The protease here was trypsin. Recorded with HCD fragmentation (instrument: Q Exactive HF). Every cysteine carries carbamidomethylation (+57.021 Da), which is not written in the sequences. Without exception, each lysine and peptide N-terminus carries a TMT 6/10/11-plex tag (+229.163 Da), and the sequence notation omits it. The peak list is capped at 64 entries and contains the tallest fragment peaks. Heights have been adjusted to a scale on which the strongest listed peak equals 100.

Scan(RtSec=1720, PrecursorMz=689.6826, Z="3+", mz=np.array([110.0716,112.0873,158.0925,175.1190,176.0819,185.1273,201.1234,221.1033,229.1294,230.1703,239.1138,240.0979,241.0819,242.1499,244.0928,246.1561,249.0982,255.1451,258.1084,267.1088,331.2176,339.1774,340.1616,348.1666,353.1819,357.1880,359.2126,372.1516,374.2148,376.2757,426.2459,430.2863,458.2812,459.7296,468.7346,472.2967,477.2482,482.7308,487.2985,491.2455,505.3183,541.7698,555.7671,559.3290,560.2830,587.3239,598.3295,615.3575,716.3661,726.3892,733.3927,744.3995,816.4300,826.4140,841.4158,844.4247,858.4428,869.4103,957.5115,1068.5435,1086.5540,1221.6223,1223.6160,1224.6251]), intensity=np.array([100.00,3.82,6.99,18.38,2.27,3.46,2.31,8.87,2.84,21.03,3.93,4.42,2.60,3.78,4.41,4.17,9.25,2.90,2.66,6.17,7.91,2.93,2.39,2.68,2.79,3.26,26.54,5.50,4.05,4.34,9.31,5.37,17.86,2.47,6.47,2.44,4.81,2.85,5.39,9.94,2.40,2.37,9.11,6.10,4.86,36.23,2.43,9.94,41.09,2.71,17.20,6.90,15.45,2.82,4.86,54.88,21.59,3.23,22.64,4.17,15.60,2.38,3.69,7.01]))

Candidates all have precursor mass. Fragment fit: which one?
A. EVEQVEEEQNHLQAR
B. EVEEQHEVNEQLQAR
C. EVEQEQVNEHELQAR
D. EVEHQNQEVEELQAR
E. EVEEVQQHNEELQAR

Best fit: B

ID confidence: confident
Labelled peaks:
mz,ion
110.0716,Imm-H
844.4247,b5
716.3661,b4
587.3239,b3
359.2126,b1
957.5115,y8
858.4428,y7
230.1703,cleaved tag
175.1190,y1
458.2812,b2
1086.5540,y9
816.4300,a5
491.2455,b6^2+
615.3575,y5
249.0982,HE-H2O internal
555.7671,b7^2+
331.2176,a1
158.0925,y1-NH3
744.3995,y6
267.1088,HE internal
559.3290,a3
372.1516,NEQ internal
487.2985,y4
430.2863,a2
841.4158,y7-NH3
240.0979,EQ-H2O internal
244.0928,NE internal
1068.5435,y9-H2O
246.1561,y2
374.2148,y3
239.1138,HE-CO internal
112.0873,Imm-R-NH3
242.1499,QL internal
1223.6160,y10
357.1880,y3-NH3
482.7308,b6-NH3^2+
229.1294,y2-NH3
826.4140,b5-H2O
726.3892,y6-H2O
258.1084,EQ internal
598.3295,y5-NH3